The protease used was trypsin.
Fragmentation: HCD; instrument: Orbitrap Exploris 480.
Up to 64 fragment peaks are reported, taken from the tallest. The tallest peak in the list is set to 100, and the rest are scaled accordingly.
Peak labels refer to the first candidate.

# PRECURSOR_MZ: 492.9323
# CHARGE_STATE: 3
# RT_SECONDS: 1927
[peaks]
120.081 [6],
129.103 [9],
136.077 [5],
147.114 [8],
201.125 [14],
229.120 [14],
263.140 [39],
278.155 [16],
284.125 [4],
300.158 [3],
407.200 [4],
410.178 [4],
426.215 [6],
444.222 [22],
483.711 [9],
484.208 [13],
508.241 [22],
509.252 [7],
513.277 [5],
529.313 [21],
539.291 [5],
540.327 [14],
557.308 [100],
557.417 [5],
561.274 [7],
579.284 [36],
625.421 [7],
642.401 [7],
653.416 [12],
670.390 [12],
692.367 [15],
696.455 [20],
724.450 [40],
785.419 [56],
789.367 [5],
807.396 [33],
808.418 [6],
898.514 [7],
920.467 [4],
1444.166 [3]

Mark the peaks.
[(129.103, "y1-H2O"), (147.114, "y1"), (201.125, "internal LD-CO"), (229.120, "internal LD"), (278.155, "y2"), (300.158, "internal DLA"), (407.200, "y3"), (426.215, "b4-H2O"), (444.222, "b4"), (508.241, "y4"), (529.313, "a5"), (539.291, "b5-H2O"), (557.308, "b5"), (561.274, "y5-H2O"), (579.284, "y5"), (642.401, "a6"), (670.390, "b6"), (692.367, "y6"), (785.419, "b7"), (807.396, "y7"), (898.514, "b8")]

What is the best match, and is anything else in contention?
REGTLLDLATEMK
Confidence: secure
Other possibilities: none